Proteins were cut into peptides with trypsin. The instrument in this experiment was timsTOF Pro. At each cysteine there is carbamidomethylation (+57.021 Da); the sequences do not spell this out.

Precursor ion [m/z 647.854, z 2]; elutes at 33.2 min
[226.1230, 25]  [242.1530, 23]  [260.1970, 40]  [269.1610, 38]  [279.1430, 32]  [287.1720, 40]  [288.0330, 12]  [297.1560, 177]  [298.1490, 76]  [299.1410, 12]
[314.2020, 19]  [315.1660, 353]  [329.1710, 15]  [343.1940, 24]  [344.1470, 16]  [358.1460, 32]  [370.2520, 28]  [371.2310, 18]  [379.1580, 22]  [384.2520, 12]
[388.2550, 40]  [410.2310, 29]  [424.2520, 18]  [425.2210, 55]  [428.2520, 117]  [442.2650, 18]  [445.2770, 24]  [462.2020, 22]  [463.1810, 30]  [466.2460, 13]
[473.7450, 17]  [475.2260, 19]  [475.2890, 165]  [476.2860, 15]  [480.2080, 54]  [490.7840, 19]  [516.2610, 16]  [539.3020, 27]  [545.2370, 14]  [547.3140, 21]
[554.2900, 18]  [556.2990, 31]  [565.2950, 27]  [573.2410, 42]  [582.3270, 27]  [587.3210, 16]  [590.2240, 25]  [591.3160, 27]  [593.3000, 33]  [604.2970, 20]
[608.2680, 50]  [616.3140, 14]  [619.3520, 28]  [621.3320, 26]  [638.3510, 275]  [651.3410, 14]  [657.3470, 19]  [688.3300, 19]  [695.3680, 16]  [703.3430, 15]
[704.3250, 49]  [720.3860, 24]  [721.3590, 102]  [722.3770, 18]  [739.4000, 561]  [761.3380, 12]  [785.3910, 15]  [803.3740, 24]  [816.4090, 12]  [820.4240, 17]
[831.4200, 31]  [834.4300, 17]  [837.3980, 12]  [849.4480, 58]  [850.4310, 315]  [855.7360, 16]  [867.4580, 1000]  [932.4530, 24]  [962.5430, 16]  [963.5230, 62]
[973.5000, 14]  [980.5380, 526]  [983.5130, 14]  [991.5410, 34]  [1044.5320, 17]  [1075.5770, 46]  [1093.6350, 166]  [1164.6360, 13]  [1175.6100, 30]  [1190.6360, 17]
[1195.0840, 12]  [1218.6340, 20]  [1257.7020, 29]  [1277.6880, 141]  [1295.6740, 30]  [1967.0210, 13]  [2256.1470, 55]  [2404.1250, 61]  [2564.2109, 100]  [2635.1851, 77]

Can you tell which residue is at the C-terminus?
K, lysine.

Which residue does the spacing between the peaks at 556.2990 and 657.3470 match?
Spacing 101.0480 -> threonine (T), residue mass 101.0477.

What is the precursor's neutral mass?
By the relation M = (m/z − 1.00728) × 2, M is 1293.693 Da.

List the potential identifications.
NSLIQTYSQIK
Assignment confidence: 0.99

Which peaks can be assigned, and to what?
mz,ion
260.1970,y2
287.1720,a3
297.1560,b3-H2O
315.1660,b3
371.2310,y3-NH3
388.2550,y3
425.2210,y7-H2O++
428.2520,b4
442.2650,internal-SLIQ
475.2890,y4
480.2080,internal-QTYS
490.7840,y8++
547.3140,y9++
556.2990,b5
582.3270,y10-NH3++
621.3320,y5-NH3
638.3510,y5
657.3470,b6
722.3770,y6-NH3
739.4000,y6
820.4240,b7
849.4480,y7-H2O
850.4310,y7-NH3
867.4580,y7
962.5430,y8-H2O
963.5230,y8-NH3
980.5380,y8
1093.6350,y9

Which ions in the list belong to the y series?
y2, y3, y4, y5, y6, y7, y8 and y9.